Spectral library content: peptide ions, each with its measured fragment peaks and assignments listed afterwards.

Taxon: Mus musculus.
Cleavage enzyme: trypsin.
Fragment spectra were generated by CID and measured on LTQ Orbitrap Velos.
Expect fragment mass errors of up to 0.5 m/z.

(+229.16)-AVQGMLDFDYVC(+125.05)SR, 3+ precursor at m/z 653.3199
Masse 376.31, Int. 30 / Masse 463.30, Int. 17 /
Masse 489.33, Int. 22 / Masse 490.22, Int. 49 y3 /
Masse 546.30, Int. 15 b8^2 / Masse 574.99, Int. 23 /
Masse 576.32, Int. 11 / Masse 585.39, Int. 17 b4 /
Masse 589.30, Int. 27 y4 / Masse 594.44, Int. 12 /
Masse 603.72, Int. 15 b9^2 / Masse 604.35, Int. 15 /
Masse 617.39, Int. 21 / Masse 625.32, Int. 12 /
Masse 635.37, Int. 100 / Masse 636.42, Int. 29 /
Masse 641.37, Int. 19 / Masse 644.41, Int. 26 /
Masse 682.90, Int. 28 / Masse 685.34, Int. 33 b10^2 /
Masse 702.31, Int. 15 / Masse 707.88, Int. 15 /
Masse 716.37, Int. 33 b5 / Masse 729.63, Int. 49 /
Masse 734.78, Int. 42 b11^2 / Masse 748.38, Int. 40 /
Masse 752.30, Int. 21 y5 / Masse 772.22, Int. 23 /
Masse 774.37, Int. 16 / Masse 791.92, Int. 45 /
Masse 801.34, Int. 13 / Masse 817.40, Int. 20 /
Masse 821.38, Int. 11 / Masse 829.38, Int. 16 y13^2 or b6 /
Masse 848.98, Int. 13 b12^2 / Masse 867.31, Int. 26 y6 /
Masse 944.44, Int. 26 b7 / Masse 1014.38, Int. 13 y7 /
Masse 1129.38, Int. 15 y8 / Masse 1206.52, Int. 12 b9
Confidence in the match: 99%

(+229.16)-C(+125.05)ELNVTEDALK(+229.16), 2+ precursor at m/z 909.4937
Masse 376.28, Int. 39 y1 / Masse 489.44, Int. 17 y2 /
Masse 559.35, Int. 17 a2 / Masse 560.42, Int. 90 y3 /
Masse 587.28, Int. 22 b2 / Masse 589.33, Int. 15 /
Masse 593.33, Int. 15 / Masse 700.34, Int. 20 b3 /
Masse 814.44, Int. 43 b4 / Masse 830.03, Int. 14 /
Masse 835.52, Int. 14 / Masse 845.61, Int. 17 /
Masse 846.57, Int. 16 / Masse 847.60, Int. 26 /
Masse 878.53, Int. 15 / Masse 886.77, Int. 100 /
Masse 887.58, Int. 39 / Masse 892.46, Int. 14 /
Masse 896.46, Int. 38 b5-NH3 / Masse 900.61, Int. 33 precursor-H2O^2 /
Masse 967.39, Int. 15 / Masse 971.29, Int. 14 /
Masse 972.47, Int. 16 / Masse 1004.60, Int. 18 y7 /
Masse 1014.53, Int. 15 b6 / Masse 1118.56, Int. 27 y8 /
Masse 1129.77, Int. 19 / Masse 1143.51, Int. 19 b7 /
Masse 1225.75, Int. 30 / Masse 1231.66, Int. 32 y9 /
Masse 1258.50, Int. 93 b8 / Masse 1259.54, Int. 16 b8 isotope /
Masse 1260.40, Int. 14 / Masse 1329.56, Int. 26 b9 /
Masse 1390.16, Int. 17 / Masse 1442.58, Int. 24 b10 /
Masse 1660.74, Int. 19 / Masse 1661.74, Int. 18 /
Masse 1662.75, Int. 27 / Masse 1663.72, Int. 26
Confidence in the match: 99%

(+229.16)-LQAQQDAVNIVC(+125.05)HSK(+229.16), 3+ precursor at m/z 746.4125
Masse 376.30, Int. 15 y1 / Masse 399.74, Int. 12 b5^2 /
Masse 414.90, Int. 14 y4^2 / Masse 457.40, Int. 39 b6^2 /
Masse 463.29, Int. 43 y2 / Masse 464.31, Int. 23 /
Masse 471.32, Int. 16 b2 / Masse 492.95, Int. 43 b7^2 /
Masse 542.51, Int. 39 b8^2 / Masse 577.81, Int. 18 y7^2 /
Masse 600.37, Int. 39 y3 / Masse 601.36, Int. 16 y3 isotope /
Masse 656.08, Int. 100 b10^2 / Masse 663.10, Int. 21 y9^2 /
Masse 670.38, Int. 25 b4 / Masse 671.41, Int. 16 /
Masse 740.72, Int. 14 precursor-H2O^3 / Masse 798.42, Int. 9 b5 /
Masse 828.39, Int. 68 y4 / Masse 829.40, Int. 39 y4 isotope /
Masse 830.34, Int. 9 / Masse 888.53, Int. 10 /
Masse 913.41, Int. 25 b6 / Masse 914.46, Int. 17 b6 isotope /
Masse 927.48, Int. 52 y5 / Masse 928.48, Int. 33 y5 isotope /
Masse 931.72, Int. 19 b14^2 / Masse 984.48, Int. 28 b7 /
Masse 985.55, Int. 18 b7 isotope / Masse 1040.71, Int. 26 /
Masse 1041.62, Int. 21 / Masse 1042.59, Int. 14 /
Masse 1083.51, Int. 20 b8 / Masse 1084.58, Int. 14 b8 isotope /
Masse 1154.66, Int. 12 y7 / Masse 1155.67, Int. 11 y7 isotope /
Masse 1197.54, Int. 17 b9 / Masse 1198.58, Int. 19 /
Masse 1310.73, Int. 9 b10 / Masse 1311.75, Int. 9 b10 isotope
Confidence in the match: 99%

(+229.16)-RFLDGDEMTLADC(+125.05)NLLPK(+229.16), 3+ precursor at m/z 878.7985
Masse 376.27, Int. 10 y1 / Masse 381.18, Int. 8 b4^2 /
Masse 456.37, Int. 13 y2-NH3 / Masse 467.42, Int. 10 b6^2 /
Masse 473.31, Int. 51 y2 / Masse 474.21, Int. 11 y2 isotope /
Masse 555.41, Int. 16 / Masse 586.38, Int. 14 y3 /
Masse 686.92, Int. 9 / Masse 704.33, Int. 10 b10^2 /
Masse 719.44, Int. 9 / Masse 739.80, Int. 13 b11^2 /
Masse 763.74, Int. 7 / Masse 764.59, Int. 9 /
Masse 797.49, Int. 42 b12^2 / Masse 798.51, Int. 7 /
Masse 822.52, Int. 7 / Masse 829.82, Int. 7 /
Masse 842.22, Int. 8 / Masse 843.98, Int. 8 /
Masse 858.29, Int. 10 / Masse 862.64, Int. 7 /
Masse 869.69, Int. 8 / Masse 919.65, Int. 20 /
Masse 920.49, Int. 9 / Masse 939.73, Int. 7 /
Masse 950.68, Int. 7 / Masse 968.50, Int. 33 b14^2 /
Masse 993.23, Int. 15 / Masse 996.28, Int. 14 /
Masse 1011.14, Int. 9 / Masse 1024.13, Int. 7 /
Masse 1025.02, Int. 65 b15^2 / Masse 1026.15, Int. 21 /
Masse 1029.17, Int. 9 / Masse 1041.58, Int. 13 y6 /
Masse 1072.74, Int. 13 b16-H2O^2 / Masse 1081.51, Int. 100 b16^2 /
Masse 1082.73, Int. 23 / Masse 1085.21, Int. 7
Confidence in the match: 99%